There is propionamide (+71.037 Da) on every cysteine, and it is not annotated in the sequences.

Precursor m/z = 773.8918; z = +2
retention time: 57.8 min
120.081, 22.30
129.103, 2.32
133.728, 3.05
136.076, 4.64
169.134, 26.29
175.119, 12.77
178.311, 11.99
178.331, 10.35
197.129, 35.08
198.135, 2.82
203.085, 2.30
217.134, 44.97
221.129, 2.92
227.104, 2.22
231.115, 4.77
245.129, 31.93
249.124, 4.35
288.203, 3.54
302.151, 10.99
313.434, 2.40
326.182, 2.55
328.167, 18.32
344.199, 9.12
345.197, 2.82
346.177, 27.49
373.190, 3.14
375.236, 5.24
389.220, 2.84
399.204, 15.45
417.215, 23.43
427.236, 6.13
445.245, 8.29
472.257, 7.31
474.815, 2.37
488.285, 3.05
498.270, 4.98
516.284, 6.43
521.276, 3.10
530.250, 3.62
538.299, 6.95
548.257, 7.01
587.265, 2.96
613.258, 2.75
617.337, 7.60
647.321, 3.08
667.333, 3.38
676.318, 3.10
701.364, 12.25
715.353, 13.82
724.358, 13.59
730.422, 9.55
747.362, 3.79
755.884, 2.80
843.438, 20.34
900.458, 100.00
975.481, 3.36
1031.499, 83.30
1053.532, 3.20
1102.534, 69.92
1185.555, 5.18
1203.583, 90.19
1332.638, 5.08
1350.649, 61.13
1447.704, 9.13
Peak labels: Imm-F = 120.081; Imm-Y = 136.076; a2 = 169.134; y1 = 175.119; b2 = 197.129; b2 isotope = 198.135; int(AM) = 203.085; int(PF-CO) = 217.134; int(FT-CO) = 221.129; int(FT-H2O) = 231.115; int(PF) = 245.129; int(FT) = 249.124; y2 = 288.203; int(PFT-H2O) = 328.167; b3 = 344.199; int(PFT) = 346.177; y3 = 375.236; int(PFTA) = 417.215; b4-H2O = 427.236; b4 = 445.245; a5 = 488.285; b5-H2O = 498.270; b5 = 516.284; y4-NH3 = 521.276; y4 = 538.299; int(PFTAM) = 548.257; b6 = 647.321; y5 = 701.364; y13-H2O++ = 715.353; y13++ = 724.358; y7 = 843.438; y8 = 900.458; y9 = 1031.499; y10 = 1102.534; y11 = 1203.583; y12-H2O = 1332.638; y12 = 1350.649; y13 = 1447.704
Candidate peptides:
1. VPFTAMGAAYYSLR: secure
Calculated monoisotopic mass: 1545.7650 Da
Error: +2.6 ppm
Explained intensity: 86%
Cleavages seen: 12 of 13
Measured neutral mass: 1545.769 Da
Residues the ladder does not order: none

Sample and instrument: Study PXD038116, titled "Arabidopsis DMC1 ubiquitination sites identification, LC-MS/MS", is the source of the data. The sample: organism: Arabidopsis thaliana; material: recombinant DMC1 protein purified from Escherichia coli; treatment: in vitro ubiquitination assay. Digest: trypsin. For these measurements the instrument was Orbitrap Fusion Lumos.